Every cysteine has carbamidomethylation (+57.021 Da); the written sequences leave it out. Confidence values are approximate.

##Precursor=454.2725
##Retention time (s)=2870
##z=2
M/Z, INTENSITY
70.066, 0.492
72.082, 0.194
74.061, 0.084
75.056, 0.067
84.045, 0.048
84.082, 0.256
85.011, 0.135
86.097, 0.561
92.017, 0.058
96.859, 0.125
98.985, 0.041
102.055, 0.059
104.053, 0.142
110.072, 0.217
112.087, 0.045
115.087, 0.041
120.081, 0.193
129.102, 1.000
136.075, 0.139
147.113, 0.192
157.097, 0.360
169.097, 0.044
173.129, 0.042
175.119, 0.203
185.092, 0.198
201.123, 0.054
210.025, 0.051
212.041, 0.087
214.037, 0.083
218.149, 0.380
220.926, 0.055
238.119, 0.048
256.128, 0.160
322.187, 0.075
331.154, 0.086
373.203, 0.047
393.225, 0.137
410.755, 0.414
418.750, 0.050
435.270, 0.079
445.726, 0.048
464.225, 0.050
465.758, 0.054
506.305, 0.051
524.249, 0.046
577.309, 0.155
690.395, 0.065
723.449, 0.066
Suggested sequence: SPAAHIIKA
Estimated probability: 0.99
Runners-up: nothing close
Molecular formula: C41H70N12O11
Calculated mass: 906.5287 Da
Error: +1.9 ppm
Explained intensity: 52%
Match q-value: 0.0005
From protein: UDP-N-acetyl-D-glucosamine 6-dehydrogenase (wbpA, G3XD94)
Organism: Pseudomonas aeruginosa
Measured neutral mass: 906.530 Da
Peaks accounted for:
immonium P	70.066
immonium K-17	84.082
immonium L/I	86.097
immonium H	110.072
a2	157.097
int PA	169.097
b2	185.092
y2-17	201.123
y2	218.149
b3-18	238.119
b3	256.128
int AHI	322.187
int AAHI	393.225
y8^2	410.755
int AHII	435.270
b5	464.225
b6	577.309
b7	690.395
y7	723.449

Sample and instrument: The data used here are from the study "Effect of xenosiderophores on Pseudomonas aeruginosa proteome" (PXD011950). The sample originates from Pseudomonas aeruginosa PAO1. The study asks how Pseudomonas aeruginosa changes its proteome when it senses siderophores made by other microbes (xenosiderophores). PAO1 was grown under iron starvation with or without different xenosiderophores, and cell lysates were analysed by shotgun proteomics in biological triplicates. Recorded for this sample: strain: PAO1; material: cell lysate; medium: iron-starvation medium. Digest: trypsin. The instrument used was Q Exactive.